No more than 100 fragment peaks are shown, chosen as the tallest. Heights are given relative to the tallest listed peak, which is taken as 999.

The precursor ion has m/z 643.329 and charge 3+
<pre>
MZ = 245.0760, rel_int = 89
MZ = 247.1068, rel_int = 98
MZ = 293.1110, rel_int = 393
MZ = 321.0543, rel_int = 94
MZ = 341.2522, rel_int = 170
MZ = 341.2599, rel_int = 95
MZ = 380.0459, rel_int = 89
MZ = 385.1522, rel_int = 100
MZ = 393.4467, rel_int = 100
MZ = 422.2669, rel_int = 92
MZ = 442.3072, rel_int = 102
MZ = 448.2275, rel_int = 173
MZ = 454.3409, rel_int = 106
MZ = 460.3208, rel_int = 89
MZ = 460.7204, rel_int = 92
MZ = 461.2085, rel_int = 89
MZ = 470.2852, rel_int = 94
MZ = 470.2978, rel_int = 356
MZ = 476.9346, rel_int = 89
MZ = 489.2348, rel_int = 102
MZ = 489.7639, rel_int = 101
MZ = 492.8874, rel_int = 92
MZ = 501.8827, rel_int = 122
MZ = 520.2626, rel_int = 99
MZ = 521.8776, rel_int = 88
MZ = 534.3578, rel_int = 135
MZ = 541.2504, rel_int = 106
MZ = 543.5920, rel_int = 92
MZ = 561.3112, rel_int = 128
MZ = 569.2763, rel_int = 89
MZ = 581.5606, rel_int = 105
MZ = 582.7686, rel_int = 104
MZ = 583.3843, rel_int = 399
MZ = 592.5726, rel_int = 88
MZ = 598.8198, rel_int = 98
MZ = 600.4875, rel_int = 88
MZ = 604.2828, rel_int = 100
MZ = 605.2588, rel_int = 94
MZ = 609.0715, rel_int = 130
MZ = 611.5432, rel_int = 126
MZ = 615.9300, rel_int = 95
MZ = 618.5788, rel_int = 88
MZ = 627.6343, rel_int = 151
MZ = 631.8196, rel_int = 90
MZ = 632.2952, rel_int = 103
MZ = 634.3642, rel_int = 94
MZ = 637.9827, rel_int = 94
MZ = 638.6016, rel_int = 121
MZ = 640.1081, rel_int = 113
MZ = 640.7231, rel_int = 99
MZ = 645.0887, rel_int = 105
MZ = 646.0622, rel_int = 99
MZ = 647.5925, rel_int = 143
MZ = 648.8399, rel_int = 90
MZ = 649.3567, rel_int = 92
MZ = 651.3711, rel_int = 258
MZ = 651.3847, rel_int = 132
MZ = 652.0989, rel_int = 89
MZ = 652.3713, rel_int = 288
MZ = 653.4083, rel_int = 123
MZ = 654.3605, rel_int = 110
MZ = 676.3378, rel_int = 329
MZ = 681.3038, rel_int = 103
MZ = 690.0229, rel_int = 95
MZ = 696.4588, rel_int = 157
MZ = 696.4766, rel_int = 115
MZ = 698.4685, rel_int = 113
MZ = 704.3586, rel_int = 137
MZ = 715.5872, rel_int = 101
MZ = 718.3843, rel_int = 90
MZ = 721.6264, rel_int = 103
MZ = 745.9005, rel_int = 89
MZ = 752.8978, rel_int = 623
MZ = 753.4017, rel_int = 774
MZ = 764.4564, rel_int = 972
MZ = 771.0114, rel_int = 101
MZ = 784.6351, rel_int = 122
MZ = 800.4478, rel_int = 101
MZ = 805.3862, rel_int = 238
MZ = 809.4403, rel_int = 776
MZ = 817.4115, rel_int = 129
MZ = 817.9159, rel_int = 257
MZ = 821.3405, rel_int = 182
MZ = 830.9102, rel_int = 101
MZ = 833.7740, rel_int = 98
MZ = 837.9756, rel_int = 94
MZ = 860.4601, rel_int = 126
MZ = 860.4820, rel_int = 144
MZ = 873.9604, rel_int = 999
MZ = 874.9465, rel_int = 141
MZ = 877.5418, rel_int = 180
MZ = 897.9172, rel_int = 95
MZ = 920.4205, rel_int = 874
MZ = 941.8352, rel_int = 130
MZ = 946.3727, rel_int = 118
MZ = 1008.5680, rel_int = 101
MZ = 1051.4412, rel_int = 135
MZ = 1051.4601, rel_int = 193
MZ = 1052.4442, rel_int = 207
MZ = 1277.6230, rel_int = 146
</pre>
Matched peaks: 651.3711 y5, 764.4564 y6 +L, 877.5418 y7 +L, 1008.5680 y8 +M, 448.2275 b3 +RQY, 561.3112 b4 +L, 676.3378 b5 +D, 805.3862 b6 +E, 920.4205 b7 +D, 1051.4601 b8 +M, 582.7686 b9++ +L, 1277.6230 b10 +L, 752.8978 b12++ +KV, 809.4403 b13++ +L, 873.9604 b14++ +E, 293.1110 y2-H2O, 454.3409 LLKV internal, 470.2978 KVLE internal, 753.4017 b12++ isotope
Matches:
1. RQYLDEDMLLKVLEY (secure)
PTMs: none
Molecular formula: C87H138N20O27S
Monoisotopic mass: 1926.9761 Da
Matched intensity: 45%
Protein's organism: Mus musculus
Residues the ladder does not order: R1-Y3, K11-V12

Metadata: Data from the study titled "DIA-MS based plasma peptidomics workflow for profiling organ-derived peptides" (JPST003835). This sample is of Mus musculus origin. The sample: material: cerebellum; extract: endogenous peptide extract. No digest: the peptides were measured without adding a protease. The instrument used was timsTOF HT.